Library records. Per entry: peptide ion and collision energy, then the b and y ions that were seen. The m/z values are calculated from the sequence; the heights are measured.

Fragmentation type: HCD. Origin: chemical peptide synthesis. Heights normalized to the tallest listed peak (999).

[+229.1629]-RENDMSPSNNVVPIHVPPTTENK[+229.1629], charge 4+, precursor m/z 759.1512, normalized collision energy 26
372.70; 27 b(4)++
508.28; 999 y(7)++
557.82; 27 y(8)++
640.66; 270 b(15)+++
673.68; 216 b(16)+++
687.82; 54 b(10)++
731.42; 27 y(11)++
737.35; 81 b(11)++
786.89; 189 b(12)++
891.95; 162 b(14)++
918.51; 81 y(6)+
960.48; 297 b(15)++
1010.02; 486 b(16)++
1015.56; 324 y(7)+

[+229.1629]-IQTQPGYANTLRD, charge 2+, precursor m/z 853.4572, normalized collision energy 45
290.15; 420 y(2)+
343.25; 999 b(1)+
403.23; 130 y(3)+
471.31; 869 b(2)+
572.36; 360 b(3)+
618.32; 60 y(5)+
689.36; 120 y(6)+
700.42; 500 b(4)+
797.47; 20 b(5)+
852.42; 30 y(7)+
854.49; 180 b(6)+
909.44; 40 y(8)+
1006.50; 170 y(9)+
1017.56; 40 b(7)+
1088.59; 20 b(8)+
1134.55; 20 y(10)+
1235.60; 50 y(11)+
1363.66; 40 y(12)+

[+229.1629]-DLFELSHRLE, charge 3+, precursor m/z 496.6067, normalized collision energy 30
148.06; 20 y(1)+
261.14; 20 y(2)+
277.66; 240 y(4)++
321.17; 350 y(5)++
345.20; 110 b(1)+
377.71; 240 y(6)++
417.25; 150 y(3)+
442.24; 50 y(7)++
458.28; 609 b(2)+
515.77; 20 y(8)++
536.29; 20 b(7)++
554.30; 420 y(4)+
572.31; 20 y(9)++
605.35; 619 b(3)+
614.34; 80 b(8)++
641.34; 949 y(5)+
670.88; 10 b(9)++
734.39; 999 b(4)+
754.42; 390 y(6)+
847.48; 120 b(5)+
883.46; 110 y(7)+
934.51; 20 b(6)+

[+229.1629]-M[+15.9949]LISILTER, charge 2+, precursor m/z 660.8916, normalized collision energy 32
175.12; 999 y(1)+
304.16; 70 y(2)+
377.21; 250 b(1)+
405.21; 80 y(3)+
490.29; 170 b(2)+
518.29; 100 y(4)+
603.37; 200 b(3)+
631.38; 110 y(5)+
690.41; 160 b(4)+
718.41; 350 y(6)+
803.49; 320 b(5)+
831.49; 320 y(7)+
916.57; 250 b(6)+
944.58; 430 y(8)+
1017.62; 120 b(7)+
1146.66; 160 b(8)+

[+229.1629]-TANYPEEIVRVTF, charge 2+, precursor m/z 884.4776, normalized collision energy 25
267.13; 70 y(2)+
331.22; 450 b(1)+
402.26; 330 b(2)+
516.30; 440 b(3)+
522.30; 150 y(4)+
545.30; 40 y(9)++
621.37; 90 y(5)+
679.36; 999 b(4)+
701.88; 829 b(10)++
734.46; 460 y(6)+
751.41; 569 b(11)++
801.94; 979 b(12)++
863.50; 430 y(7)+
905.46; 360 b(6)+
1034.50; 450 b(7)+
1089.59; 889 y(9)+
1147.58; 190 b(8)+
1252.66; 220 y(10)+
1366.70; 280 y(11)+
1437.74; 320 y(12)+